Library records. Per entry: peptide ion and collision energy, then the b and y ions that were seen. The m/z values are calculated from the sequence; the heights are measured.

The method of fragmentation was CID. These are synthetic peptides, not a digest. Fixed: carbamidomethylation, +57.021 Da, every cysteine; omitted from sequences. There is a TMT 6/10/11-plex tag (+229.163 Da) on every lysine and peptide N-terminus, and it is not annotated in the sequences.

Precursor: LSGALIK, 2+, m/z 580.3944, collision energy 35
343.254 | 49 = b1
376.276 | 90 = y1
409.271 | 3 = y6^2+
430.286 | 31 = b2
487.308 | 18 = b3
489.360 | 52 = y2
558.345 | 50 = b4
602.444 | 29 = y3
671.429 | 59 = b5
673.481 | 15 = y4
730.502 | 37 = y5
784.513 | 50 = b6
817.534 | 100 = y6

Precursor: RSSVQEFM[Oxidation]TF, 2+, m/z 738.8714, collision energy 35
267.134 | 5 = y2
386.271 | 8 = b1
394.235 | 5 = b5^2+
414.169 | 2 = y3
458.756 | 35 = b6^2+
473.303 | 5 = b2
532.290 | 15 = b7^2+
560.335 | 5 = b3
561.238 | 4 = y4
605.808 | 46 = b8^2+
656.332 | 100 = b9^2+
659.404 | 10 = b4
690.280 | 5 = y5
787.462 | 9 = b5
818.339 | 1 = y6
916.505 | 19 = b6
917.407 | 9 = y7
1063.573 | 11 = b7
1091.471 | 1 = y9
1210.609 | 5 = b8

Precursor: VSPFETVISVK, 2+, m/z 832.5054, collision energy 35
329.239 | 44 = b1
376.276 | 58 = y1
387.768 | 2 = y5^2+
416.271 | 59 = b2
475.344 | 29 = y2
513.323 | 2 = b3
562.376 | 86 = y3
624.874 | 4 = y9^2+
660.392 | 15 = b4
675.460 | 73 = y4
774.529 | 33 = y5
789.434 | 51 = b5
875.576 | 50 = y6
890.482 | 30 = b6
989.551 | 60 = b7
1004.619 | 18 = y7
1102.635 | 54 = b8
1151.687 | 8 = y8
1189.667 | 19 = b9
1248.740 | 100 = y9
1288.735 | 8 = b10
1335.772 | 71 = y10

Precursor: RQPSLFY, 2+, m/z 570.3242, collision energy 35
182.081 | 6 = y1
329.150 | 26 = y2
349.711 | 25 = b4^2+
386.271 | 13 = b1
406.253 | 59 = b5^2+
442.234 | 2 = y3
479.787 | 100 = b6^2+
514.330 | 18 = b2
529.266 | 1 = y4
626.318 | 14 = y5
698.415 | 6 = b4
754.377 | 2 = y6
811.499 | 33 = b5
958.567 | 11 = b6

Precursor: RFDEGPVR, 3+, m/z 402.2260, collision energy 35
175.119 | 12 = y1
186.124 | 3 = y3^2+
193.639 | 3 = b1^2+
267.173 | 1 = b2^2+
274.187 | 3 = y2
324.687 | 100 = b3^2+
336.669 | 4 = y6^2+
371.240 | 13 = y3
386.271 | 14 = b1
389.208 | 17 = b4^2+
417.719 | 16 = b5^2+
428.262 | 25 = y4
466.245 | 17 = b6^2+
515.780 | 38 = b7^2+
557.304 | 33 = y5
672.331 | 1 = y6

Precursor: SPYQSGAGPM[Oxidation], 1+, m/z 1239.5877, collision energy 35
448.186 | 2 = y5
535.218 | 3 = y6
577.318 | 10 = b3
663.277 | 2 = y7
705.377 | 36 = b4
792.409 | 35 = b5
849.430 | 28 = b6
920.468 | 100 = b7
923.393 | 55 = y9
977.489 | 96 = b8
1074.542 | 19 = b9

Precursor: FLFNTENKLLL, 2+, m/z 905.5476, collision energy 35
377.239 | 12 = b1
490.323 | 12 = b2
637.391 | 9 = b3
715.528 | 3 = y4
726.916 | 47 = b8^2+
751.434 | 7 = b4
783.458 | 54 = b9^2+
829.571 | 9 = y5
840.000 | 100 = b10^2+
852.482 | 4 = b5
958.613 | 4 = y6
981.524 | 8 = b6
1059.661 | 7 = y7
1095.567 | 4 = b7
1173.704 | 11 = y8
1320.772 | 14 = y9
1433.857 | 9 = y10

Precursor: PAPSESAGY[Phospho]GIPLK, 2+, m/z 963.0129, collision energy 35
376.276 | 28 = y1
398.260 | 28 = b2
489.360 | 3 = y2
564.307 | 1 = y8^2+
582.345 | 5 = b4
586.413 | 100 = y3
699.497 | 4 = y4
711.387 | 22 = b5
756.518 | 9 = y5
764.387 | 1 = y12^2+
798.419 | 9 = b6
799.905 | 3 = y13^2+
869.457 | 13 = b7
926.478 | 5 = b8
999.548 | 2 = y6
1056.569 | 13 = y7
1127.606 | 7 = y8
1169.508 | 8 = b9
1214.638 | 15 = y9
1226.529 | 8 = b10
1339.613 | 66 = b11
1343.681 | 1 = y10
1430.713 | 6 = y11
1527.766 | 24 = y12
1549.750 | 14 = b13
1598.803 | 3 = y13

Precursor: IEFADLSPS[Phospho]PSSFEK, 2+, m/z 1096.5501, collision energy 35
343.254 | 4 = b1
376.276 | 20 = y1
472.297 | 13 = b2
505.318 | 7 = y2
594.281 | 1 = y8^2+
619.365 | 9 = b3
637.797 | 2 = y9^2+
652.387 | 9 = y3
690.402 | 11 = b4
694.339 | 2 = y10^2+
739.419 | 9 = y4
751.852 | 2 = y11^2+
787.371 | 4 = y12^2+
805.429 | 77 = b5
826.451 | 7 = y5
860.905 | 3 = y13^2+
918.513 | 40 = b6
923.504 | 89 = y6
925.427 | 7 = y14^2+
1005.545 | 100 = b7
1102.598 | 4 = b8
1187.555 | 34 = y8
1269.597 | 4 = b9
1274.587 | 9 = y9
1366.649 | 2 = b10
1387.671 | 14 = y10
1502.698 | 4 = y11
1573.735 | 2 = y12
1687.782 | 1 = b13
1720.803 | 3 = y13
1816.824 | 4 = b14

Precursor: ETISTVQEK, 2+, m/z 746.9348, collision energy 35
359.213 | 39 = b1
376.276 | 52 = y1
417.250 | 2 = y5^2+
460.260 | 50 = b2
460.766 | 9 = y6^2+
505.318 | 32 = y2
573.345 | 42 = b3
633.377 | 60 = y3
660.377 | 36 = b4
732.445 | 42 = y4
761.424 | 26 = b5
833.493 | 38 = y5
860.493 | 31 = b6
920.525 | 100 = y6
988.551 | 27 = b7
1033.609 | 35 = y7
1117.594 | 43 = b8
1134.657 | 56 = y8